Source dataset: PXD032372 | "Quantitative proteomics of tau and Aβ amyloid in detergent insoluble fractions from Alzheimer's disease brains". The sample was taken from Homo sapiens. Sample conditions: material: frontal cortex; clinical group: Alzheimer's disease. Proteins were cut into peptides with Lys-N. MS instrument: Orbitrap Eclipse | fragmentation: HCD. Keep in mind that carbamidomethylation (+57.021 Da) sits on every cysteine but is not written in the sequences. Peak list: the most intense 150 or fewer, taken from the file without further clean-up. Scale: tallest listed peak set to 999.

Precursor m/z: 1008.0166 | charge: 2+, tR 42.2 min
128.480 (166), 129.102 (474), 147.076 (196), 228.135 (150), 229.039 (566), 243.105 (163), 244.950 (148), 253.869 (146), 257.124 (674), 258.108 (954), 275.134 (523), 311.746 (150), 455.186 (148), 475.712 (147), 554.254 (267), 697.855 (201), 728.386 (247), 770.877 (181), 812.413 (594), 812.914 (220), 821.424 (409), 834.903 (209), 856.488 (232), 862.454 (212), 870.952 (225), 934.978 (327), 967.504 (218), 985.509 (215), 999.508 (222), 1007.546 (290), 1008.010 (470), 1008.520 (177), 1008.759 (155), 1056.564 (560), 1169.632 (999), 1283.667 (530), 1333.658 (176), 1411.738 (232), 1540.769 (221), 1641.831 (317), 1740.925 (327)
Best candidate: KVLEEEKEAINQETVQQ
Match probability: 99%
Close rivals: -
Theoretical neutral mass: 2014.0219 Da
Precursor mass error: -1.6 ppm
Backbone bonds with an ion: 11 of 16
Protein: Microtubule-associated protein 2 (MAP2, P11137)
Protein positions: 406-422
Protein's organism: Homo sapiens
Measured neutral mass: 2014.019 Da
Order not fixed by the main ion series: K1-E6
Peak annotations:
147.076 → y1
275.134 → y2
728.386 → b6
856.488 → b7
985.509 → b8
1056.564 → b9
1169.632 → b10
1283.667 → b11
1411.738 → b12
1540.769 → b13
1641.831 → b14
821.424 → b14^2
1740.925 → b15
870.952 → b15^2
934.978 → b16^2
257.124 → y2-H2O
258.108 → y2-NH3
967.504 → b8-H2O
697.855 → b12-NH3^2
812.413 → b14-H2O^2
862.454 → b15-NH3^2
999.508 → p-NH3^2
1008.010 → p^2
228.135 → internal-IN
812.914 → b14-H2O^2 isotope
1008.520 → p^2 isotope